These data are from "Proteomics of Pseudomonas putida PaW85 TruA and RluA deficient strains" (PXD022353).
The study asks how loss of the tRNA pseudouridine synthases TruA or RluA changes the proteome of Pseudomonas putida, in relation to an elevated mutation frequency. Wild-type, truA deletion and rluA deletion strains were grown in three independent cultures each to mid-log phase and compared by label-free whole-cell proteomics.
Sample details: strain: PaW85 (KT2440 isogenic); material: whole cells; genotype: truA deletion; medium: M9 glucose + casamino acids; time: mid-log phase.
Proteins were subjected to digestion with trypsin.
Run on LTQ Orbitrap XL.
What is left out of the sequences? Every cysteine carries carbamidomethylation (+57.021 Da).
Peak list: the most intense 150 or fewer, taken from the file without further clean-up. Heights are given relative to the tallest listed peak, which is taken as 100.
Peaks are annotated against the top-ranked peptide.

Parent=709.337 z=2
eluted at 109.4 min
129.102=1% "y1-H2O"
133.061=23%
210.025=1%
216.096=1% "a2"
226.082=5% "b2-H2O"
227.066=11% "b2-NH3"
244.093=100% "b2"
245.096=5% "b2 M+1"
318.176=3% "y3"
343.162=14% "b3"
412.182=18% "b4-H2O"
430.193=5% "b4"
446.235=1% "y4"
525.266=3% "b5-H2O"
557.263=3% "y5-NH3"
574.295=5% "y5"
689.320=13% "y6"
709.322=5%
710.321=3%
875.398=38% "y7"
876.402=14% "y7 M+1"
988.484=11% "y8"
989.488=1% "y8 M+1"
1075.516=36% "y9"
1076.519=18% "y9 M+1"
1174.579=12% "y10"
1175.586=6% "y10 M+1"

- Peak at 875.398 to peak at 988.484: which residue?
  The distance between the peaks is 113.086, which fits the residue mass of leucine or isoleucine (L/I), 113.084.

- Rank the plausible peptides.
  * DQVSIWDQQGNK 99%

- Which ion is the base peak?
  You are looking at b2 at m/z 244.093, which corresponds to the first 2 residues (DQ), charge 1+.

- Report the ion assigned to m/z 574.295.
  That peak, m/z 574.295, is y5: the last 5 residues (QQGNK), charge 1+.

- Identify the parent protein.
  Glutamine--fructose-6-phosphate aminotransferase [isomerizing] (glmS, Q88BX8), residues 219 to 230.